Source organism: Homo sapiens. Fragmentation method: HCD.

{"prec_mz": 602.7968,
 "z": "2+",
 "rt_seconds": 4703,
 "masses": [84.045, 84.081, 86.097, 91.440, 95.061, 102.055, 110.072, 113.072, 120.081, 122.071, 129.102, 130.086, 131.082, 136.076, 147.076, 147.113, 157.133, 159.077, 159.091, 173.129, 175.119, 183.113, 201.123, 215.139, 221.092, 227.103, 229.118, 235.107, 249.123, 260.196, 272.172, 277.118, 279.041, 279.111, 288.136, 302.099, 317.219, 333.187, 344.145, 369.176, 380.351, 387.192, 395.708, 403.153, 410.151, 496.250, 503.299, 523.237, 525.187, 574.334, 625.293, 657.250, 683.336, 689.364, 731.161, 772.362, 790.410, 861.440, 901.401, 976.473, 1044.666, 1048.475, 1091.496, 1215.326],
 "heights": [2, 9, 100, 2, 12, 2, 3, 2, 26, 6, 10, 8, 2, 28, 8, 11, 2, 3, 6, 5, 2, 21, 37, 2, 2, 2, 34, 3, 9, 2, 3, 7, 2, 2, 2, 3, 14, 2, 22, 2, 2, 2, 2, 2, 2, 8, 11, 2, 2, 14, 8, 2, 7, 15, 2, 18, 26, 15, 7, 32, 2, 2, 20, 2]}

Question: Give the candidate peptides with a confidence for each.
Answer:
- LDDATDAWGIK [99%]

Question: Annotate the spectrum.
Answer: 84.081: imm(K-NH3), 86.097: imm(L/I), 129.102: y1-H2O, 130.086: y1-NH3, 147.113: y1, 159.091: imm(W), 201.123: a2, 229.118: b2, 260.196: y2, 302.099: int DDA, 317.219: y3, 344.145: b3, 387.192: y7-NH3++, 395.708: y7++, 503.299: y4, 574.334: y5, 689.364: y6, 790.410: y7, 861.440: y8, 976.473: y9, 1091.496: y10